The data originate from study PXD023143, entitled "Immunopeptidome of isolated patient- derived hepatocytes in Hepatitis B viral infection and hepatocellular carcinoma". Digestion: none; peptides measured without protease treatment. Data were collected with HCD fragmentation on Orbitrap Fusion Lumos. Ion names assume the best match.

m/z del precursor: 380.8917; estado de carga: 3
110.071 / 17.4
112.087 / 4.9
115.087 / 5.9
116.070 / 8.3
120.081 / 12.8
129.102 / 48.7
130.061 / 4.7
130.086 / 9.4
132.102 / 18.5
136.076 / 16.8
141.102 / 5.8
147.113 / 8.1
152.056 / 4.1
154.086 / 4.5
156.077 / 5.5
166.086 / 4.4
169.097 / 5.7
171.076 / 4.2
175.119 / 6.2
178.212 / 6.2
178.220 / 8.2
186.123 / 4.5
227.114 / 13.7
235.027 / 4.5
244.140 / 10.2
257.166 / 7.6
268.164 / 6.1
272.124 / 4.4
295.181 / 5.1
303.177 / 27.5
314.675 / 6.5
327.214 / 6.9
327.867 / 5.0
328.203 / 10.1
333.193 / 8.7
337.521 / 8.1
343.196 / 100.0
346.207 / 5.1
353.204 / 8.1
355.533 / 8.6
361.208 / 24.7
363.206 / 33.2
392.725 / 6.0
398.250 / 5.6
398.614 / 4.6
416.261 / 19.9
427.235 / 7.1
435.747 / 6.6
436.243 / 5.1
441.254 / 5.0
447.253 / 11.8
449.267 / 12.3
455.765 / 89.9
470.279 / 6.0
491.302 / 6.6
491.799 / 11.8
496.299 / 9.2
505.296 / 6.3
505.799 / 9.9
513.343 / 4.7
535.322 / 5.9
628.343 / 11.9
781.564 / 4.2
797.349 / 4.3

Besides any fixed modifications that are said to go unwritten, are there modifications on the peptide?
Modifications to report: none.

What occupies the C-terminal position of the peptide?
Leucine or isoleucine (L/I)

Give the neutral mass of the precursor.
1139.653 Da, obtained as 3 × (m/z − 1.00728).

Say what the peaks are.
- y1 +L, 132.102
- y3 +QR, 416.261
- y5 +PD, 628.343
- y5^2, 314.675
- y6^2 +R, 392.725
- y7^2 +L, 449.267
- b2 +SR, 244.140
- b4^2 +LR, 257.166
- b6^2 +PD, 363.206
- b7^2 +Q, 427.235
- y3-H2O, 398.250
- b2-NH3, 227.114
- b4-NH3, 496.299
- immonium R-NH3, 112.087

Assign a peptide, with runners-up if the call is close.
SRLRPDQRL (99%)

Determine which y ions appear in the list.
y1, y3, y5, y6 and y7.

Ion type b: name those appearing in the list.
b2, b4, b6 and b7.

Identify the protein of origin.
Oxysterol-binding protein 1 (OSBP, P22059), residues 715 to 723; number of other genes with the same peptide: 1.